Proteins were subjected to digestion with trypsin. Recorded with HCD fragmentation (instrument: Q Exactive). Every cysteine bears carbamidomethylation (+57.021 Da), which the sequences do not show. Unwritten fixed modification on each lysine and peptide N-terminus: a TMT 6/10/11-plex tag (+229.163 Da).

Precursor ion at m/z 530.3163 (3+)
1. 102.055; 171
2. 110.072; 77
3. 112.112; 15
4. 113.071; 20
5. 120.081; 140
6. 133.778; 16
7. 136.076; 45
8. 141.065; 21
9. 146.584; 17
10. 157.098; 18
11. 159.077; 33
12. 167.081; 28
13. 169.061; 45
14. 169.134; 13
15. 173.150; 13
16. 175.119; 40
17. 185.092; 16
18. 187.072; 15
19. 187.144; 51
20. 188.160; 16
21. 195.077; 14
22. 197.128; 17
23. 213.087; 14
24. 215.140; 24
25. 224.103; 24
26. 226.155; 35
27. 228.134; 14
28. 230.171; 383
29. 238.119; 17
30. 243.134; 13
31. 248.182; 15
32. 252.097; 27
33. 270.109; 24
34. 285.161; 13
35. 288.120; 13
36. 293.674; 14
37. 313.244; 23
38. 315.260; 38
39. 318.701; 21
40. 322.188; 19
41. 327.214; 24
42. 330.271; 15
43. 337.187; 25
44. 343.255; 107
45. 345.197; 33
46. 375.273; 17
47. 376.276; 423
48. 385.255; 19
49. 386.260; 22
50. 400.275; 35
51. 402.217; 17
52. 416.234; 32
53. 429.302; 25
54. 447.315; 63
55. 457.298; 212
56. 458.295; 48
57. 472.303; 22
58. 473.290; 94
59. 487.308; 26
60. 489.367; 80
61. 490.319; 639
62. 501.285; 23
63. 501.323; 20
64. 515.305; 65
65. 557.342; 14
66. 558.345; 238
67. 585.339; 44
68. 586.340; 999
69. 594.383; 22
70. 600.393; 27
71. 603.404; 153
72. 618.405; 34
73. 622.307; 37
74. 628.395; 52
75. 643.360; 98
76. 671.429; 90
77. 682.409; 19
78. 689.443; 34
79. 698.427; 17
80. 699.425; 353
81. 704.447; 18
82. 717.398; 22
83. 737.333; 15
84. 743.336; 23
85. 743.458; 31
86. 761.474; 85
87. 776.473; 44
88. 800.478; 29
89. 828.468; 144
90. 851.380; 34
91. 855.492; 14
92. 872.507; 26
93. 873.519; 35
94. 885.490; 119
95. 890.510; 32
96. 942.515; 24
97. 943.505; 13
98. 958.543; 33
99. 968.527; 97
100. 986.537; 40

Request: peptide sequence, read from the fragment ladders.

A neutral mass of 1587.927 Da follows from the precursor at m/z 530.3163 with charge 3+.

y fragments, read from the C-terminus, starting with one water and one proton (19.018):
y1 376.276: +357.258 = K(+229.16)
y2 490.319: +114.043 = N
y3 603.404: +113.085 = L/I
y4 704.447: +101.043 = T
y5 761.474: +57.027 = G
y6 890.510: +129.036 = E
From the last y ion up to MH+: 698.42 = a stretch of undetermined residues

b series | from N-terminus | start H+ (1.007):
b1 343.255: +342.248 = L/I with the terminal +229.16
b2 457.298: +114.043 = N
b3 586.340: +129.042 = E
b4 699.425: +113.085 = L/I
b5 828.468: +129.043 = E
b6 885.490: +57.022 = G
b7 986.537: +101.047 = T
Whole peptide (MH+, less water) minus the last b ion: 584.39 = a stretch of undetermined residues

Matched peptide: LNEIEGTLNK. Calculated mass: 1587.924 Da. The steps do not tell L from I, so the letters chosen there are not shown by the ladders.

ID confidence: 0.99
Fragment annotation: 102.06 imm(E) | 141.07 int. GT-18 | 159.08 int. GT | 169.06 int. EG-18 | 187.07 int. EG | 187.14 int. TL-28 | 197.13 int. TL-18 | 215.14 int. TL | 228.13 int. LN | 230.17 intact tag | 243.13 int. EI | 270.11 int. EGT-18 | 288.12 int. EGT | 315.26 a1 | 343.26 b1 | 376.28 y1 | 416.23 y9(3+) | 429.30 a2 | 457.30 b2 | 473.29 y2-17 | 490.32 y2 | 558.35 a3 | 586.34 b3 | 603.40 y3 | 671.43 a4 | 699.43 b4 | 704.45 y4 | 743.46 y5-18 | 761.47 y5 | 800.48 a5 | 828.47 b5 | 872.51 y6-18 | 885.49 b6 | 890.51 y6 | 958.54 a7 | 968.53 b7-18 | 986.54 b7